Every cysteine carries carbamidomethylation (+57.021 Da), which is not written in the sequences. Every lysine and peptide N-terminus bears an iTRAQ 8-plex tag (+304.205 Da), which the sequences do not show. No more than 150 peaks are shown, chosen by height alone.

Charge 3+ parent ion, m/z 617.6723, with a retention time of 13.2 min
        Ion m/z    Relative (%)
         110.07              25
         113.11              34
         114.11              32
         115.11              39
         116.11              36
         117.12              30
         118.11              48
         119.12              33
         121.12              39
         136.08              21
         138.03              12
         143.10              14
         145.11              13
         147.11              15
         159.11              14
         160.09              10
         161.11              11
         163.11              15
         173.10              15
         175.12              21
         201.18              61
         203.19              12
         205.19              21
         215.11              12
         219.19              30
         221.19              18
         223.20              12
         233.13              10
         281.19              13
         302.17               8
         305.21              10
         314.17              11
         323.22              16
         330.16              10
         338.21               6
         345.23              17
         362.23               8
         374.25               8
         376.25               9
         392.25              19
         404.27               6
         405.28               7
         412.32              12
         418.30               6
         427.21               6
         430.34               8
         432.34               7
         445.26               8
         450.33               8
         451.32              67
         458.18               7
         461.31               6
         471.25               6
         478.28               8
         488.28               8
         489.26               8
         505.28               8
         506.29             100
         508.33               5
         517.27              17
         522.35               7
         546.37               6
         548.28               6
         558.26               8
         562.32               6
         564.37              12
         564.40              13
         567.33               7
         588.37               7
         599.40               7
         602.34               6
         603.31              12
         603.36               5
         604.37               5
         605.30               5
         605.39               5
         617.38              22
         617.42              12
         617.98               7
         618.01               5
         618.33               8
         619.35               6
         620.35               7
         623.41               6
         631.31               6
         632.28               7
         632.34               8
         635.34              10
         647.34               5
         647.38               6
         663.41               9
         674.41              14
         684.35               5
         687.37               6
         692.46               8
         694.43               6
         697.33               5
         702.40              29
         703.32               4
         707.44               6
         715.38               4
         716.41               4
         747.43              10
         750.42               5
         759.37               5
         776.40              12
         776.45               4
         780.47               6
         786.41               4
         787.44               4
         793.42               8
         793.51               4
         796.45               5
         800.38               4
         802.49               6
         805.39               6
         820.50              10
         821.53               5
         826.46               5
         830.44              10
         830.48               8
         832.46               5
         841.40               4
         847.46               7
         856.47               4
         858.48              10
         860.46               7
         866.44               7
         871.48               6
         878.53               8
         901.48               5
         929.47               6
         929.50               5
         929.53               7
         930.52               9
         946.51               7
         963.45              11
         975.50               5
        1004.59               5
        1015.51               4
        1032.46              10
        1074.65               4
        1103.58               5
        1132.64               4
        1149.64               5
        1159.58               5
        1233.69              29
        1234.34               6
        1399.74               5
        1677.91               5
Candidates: {"SNPVQAEEQLK": "99%"}
Mods: only the fixed ones
Calculated monoisotopic mass: 1850.0359 Da
Precursor error: -22.0 ppm
Cleavages seen: 7 of 10
From protein: MBD domain-containing protein (Ahy_A07g037392, A0A445CIM7)
Species: Arachis hypogaea
Order not shown by the fragments: P3-V4, A6-E8
Explained peaks: b2+ = 506.29, y1+ = 451.32, reporter ion = 118.11, reporter ion = 115.11, reporter ion = 121.12, reporter ion = 116.11, reporter ion = 113.11, reporter ion = 119.12, reporter ion = 114.11, reporter ion = 117.12, b4+ = 702.40, b1+ = 392.25, y2+ = 564.40, b2-NH3+ = 489.26, y3+ = 692.46, b2-H2O+ = 488.28, b5+ = 830.48, y7+ = 1149.64, b8+ = 1159.58, y7-NH3+ = 1132.64

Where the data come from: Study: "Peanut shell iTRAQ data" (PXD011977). Sample origin: Arachis hypogaea. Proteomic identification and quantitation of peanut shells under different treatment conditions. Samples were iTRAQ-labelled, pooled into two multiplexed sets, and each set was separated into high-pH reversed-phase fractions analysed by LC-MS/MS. Proteolysis: trypsin. The measurements were made on TripleTOF 5600.